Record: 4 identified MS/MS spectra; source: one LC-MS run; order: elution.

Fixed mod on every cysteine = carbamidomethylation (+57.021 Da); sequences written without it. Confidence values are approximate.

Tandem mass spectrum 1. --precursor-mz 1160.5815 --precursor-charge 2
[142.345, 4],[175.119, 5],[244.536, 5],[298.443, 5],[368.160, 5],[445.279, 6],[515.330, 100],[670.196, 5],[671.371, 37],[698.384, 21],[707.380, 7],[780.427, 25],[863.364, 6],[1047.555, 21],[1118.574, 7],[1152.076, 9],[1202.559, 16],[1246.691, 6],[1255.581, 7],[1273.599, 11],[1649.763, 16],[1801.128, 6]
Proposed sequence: [-17.0265]-QQQQQQQGHKAPAAHPEGQLK
Chance of being right: 0.90
Fragment ions: 368.16 -> b3, 445.28 -> y4, 671.37 -> y6, 863.36 -> b7-NH3, 1047.56 -> y10, 1118.57 -> y11, 1152.08 -> precursor-NH3²⁺, 1202.56 -> b10, 1246.69 -> y12, 1255.58 -> b11-H2O, 1273.60 -> b11, 1649.76 -> b15

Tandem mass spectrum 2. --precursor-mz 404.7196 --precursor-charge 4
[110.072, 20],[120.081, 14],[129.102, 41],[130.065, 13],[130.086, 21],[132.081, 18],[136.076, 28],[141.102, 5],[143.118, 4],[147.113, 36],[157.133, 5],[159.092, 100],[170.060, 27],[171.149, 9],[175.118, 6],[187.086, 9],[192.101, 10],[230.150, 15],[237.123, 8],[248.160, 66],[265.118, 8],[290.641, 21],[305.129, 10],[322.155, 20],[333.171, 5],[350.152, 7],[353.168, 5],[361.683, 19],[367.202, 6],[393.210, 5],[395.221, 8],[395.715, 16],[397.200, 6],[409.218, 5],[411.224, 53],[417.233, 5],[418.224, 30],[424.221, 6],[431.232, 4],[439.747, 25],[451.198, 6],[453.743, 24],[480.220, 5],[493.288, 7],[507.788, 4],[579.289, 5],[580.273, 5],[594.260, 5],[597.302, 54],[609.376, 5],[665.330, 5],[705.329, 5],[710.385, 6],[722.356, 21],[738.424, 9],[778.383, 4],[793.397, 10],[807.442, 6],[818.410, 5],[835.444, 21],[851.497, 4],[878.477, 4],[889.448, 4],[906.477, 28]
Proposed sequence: KNLHGDGLAIWYTK
Chance of being right: 0.99
Fragment ions: 110.07 -> Imm-H, 129.10 -> y1-H2O, 130.09 -> y1-NH3, 136.08 -> Imm-Y, 147.11 -> y1, 159.09 -> Imm-W, 230.15 -> y2-H2O, 237.12 -> YT-CO internal, 248.16 -> y2, 265.12 -> YT internal, 290.64 -> y4-NH3²⁺, 322.16 -> WY-CO internal, 333.17 -> b6²⁺, 350.15 -> WY internal, 353.17 -> b7-NH3²⁺, 361.68 -> b7²⁺, 393.21 -> y3-H2O, 409.22 -> b8-H2O²⁺, 411.22 -> y3, 418.22 -> b8²⁺, 451.20 -> WYT internal, 453.74 -> b9²⁺, 493.29 -> b4, 579.29 -> y4-H2O, 580.27 -> y4-NH3, 597.30 -> y4, 665.33 -> b6, 705.33 -> b7-NH3, 710.39 -> y5, 722.36 -> b7, 807.44 -> a8, 818.41 -> b8-NH3, 835.44 -> b8, 889.45 -> b9-NH3, 906.48 -> b9

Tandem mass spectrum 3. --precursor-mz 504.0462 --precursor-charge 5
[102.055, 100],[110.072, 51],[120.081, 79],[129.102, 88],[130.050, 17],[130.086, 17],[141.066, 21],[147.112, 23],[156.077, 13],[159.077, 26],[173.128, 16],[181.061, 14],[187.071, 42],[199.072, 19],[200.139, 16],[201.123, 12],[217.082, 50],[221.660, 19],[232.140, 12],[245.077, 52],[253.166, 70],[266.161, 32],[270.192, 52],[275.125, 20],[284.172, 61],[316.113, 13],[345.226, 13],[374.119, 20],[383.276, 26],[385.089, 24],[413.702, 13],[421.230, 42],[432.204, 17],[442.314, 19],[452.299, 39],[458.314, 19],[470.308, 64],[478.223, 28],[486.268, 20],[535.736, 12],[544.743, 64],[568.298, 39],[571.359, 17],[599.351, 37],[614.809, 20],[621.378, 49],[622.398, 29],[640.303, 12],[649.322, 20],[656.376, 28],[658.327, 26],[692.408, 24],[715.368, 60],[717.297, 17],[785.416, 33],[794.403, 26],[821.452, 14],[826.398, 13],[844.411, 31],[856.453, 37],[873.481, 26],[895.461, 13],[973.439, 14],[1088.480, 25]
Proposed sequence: IRLSEGEAKEDSLDEEFFHHK
Chance of being right: 0.99
Fragment ions: 102.06 -> Imm-E, 110.07 -> Imm-H, 120.08 -> Imm-F, 129.10 -> y1-H2O, 130.09 -> y1-NH3, 147.11 -> y1, 173.13 -> LS-CO internal, 199.07 -> SE-H2O internal, 200.14 -> AK internal, 201.12 -> LS internal, 217.08 -> SE internal, 245.08 -> ED internal, 253.17 -> b2-NH3, 266.16 -> y2-H2O, 270.19 -> b2, 275.13 -> HH internal, 284.17 -> y2, 374.12 -> DEE internal, 383.28 -> b3, 413.70 -> y6-H2O²⁺, 421.23 -> y3, 432.20 -> FFH internal, 442.31 -> a4, 452.30 -> b4-H2O, 470.31 -> b4, 478.22 -> y7-H2O²⁺, 486.27 -> RLSE internal, 535.74 -> y8-H2O²⁺, 544.74 -> y8²⁺, 568.30 -> y4, 571.36 -> a5, 599.35 -> b5, 614.81 -> b11²⁺, 649.32 -> b12-H2O²⁺, 656.38 -> b6, 658.33 -> b12²⁺, 715.37 -> y5, 785.42 -> b7, 826.40 -> y6-H2O, 844.41 -> y6, 856.45 -> b8, 1088.48 -> y8
Further peaks fit a co-eluting peptide: ADEAYLIGR, 2+, precursor 504.26. Ions: 187.07 -> b2, 232.14 -> y2, 316.11 -> b3, 345.23 -> y3, 692.41 -> y6, 821.45 -> y7

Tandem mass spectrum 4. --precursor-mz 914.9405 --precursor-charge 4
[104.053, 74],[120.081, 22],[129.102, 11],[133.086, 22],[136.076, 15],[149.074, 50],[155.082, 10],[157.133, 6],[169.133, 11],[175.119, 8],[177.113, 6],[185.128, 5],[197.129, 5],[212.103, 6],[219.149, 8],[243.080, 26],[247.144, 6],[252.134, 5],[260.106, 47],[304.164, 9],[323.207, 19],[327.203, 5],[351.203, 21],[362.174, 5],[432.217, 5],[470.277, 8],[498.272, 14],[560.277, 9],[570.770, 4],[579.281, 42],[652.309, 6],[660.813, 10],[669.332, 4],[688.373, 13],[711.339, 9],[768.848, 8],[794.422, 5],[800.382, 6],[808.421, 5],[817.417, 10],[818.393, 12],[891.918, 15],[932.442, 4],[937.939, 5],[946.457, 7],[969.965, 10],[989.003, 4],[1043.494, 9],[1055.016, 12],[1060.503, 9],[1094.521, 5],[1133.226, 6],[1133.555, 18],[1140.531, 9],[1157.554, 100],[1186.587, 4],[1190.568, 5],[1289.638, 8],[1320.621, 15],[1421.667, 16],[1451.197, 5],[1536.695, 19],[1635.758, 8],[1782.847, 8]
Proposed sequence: MQPGPVFGNMDKFVGLGVFVDTYPNEEKQQER
Chance of being right: 0.99
Fragment ions: 104.05 -> Imm-M, 120.08 -> Imm-F, 136.08 -> Imm-Y, 155.08 -> PG internal, 169.13 -> PV-CO internal, 175.12 -> y1, 197.13 -> PV internal, 212.10 -> PN internal, 219.15 -> VF-CO internal, 243.08 -> b2-NH3, 247.14 -> VF internal, 252.13 -> PGP internal, 260.11 -> b2, 304.16 -> y2, 327.20 -> VGLG internal, 351.20 -> PGPV internal, 362.17 -> FVD internal, 432.22 -> y3, 498.27 -> PGPVF internal, 560.28 -> y4, 570.77 -> y9-NH3²⁺, 579.28 -> y9²⁺, 660.81 -> y10²⁺, 688.37 -> y5, 711.34 -> y11²⁺, 768.85 -> y12²⁺, 800.38 -> y6-NH3, 817.42 -> y6, 818.39 -> y13²⁺, 891.92 -> y14²⁺, 932.44 -> y15-H2O²⁺, 946.46 -> y7, 969.97 -> y16²⁺, 1055.02 -> y18²⁺, 1060.50 -> y8, 1133.23 -> y30³⁺, 1133.56 -> y30³⁺ M+1, 1140.53 -> y9-NH3, 1157.55 -> y9, 1320.62 -> y10, 1421.67 -> y11, 1536.70 -> y12, 1635.76 -> y13, 1782.85 -> y14

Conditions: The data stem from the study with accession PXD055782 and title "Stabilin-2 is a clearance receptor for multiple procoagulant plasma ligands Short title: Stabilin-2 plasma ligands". This sample is of Homo sapiens origin. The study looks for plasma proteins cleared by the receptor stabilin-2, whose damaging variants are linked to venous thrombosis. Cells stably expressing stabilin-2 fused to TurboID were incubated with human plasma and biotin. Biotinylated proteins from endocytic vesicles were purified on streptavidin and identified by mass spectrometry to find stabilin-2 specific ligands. Streptavidin bead pull-down of biotinylated proteins, on-bead DTT reduction, chloroacetamide alkylation, trypsin digestion, C18 desalting; nano-LC on 50 cm PepMap C18, 180 min gradient, Q Exactive HF data-dependent MS/MS. Sample conditions: material: cultured cells incubated with human plasma; treatment: human plasma and biotin (TurboID proximity labeling); extract: streptavidin pull-down of biotinylated proteins. Peptides were produced with trypsin as the protease. Fragmented by HCD.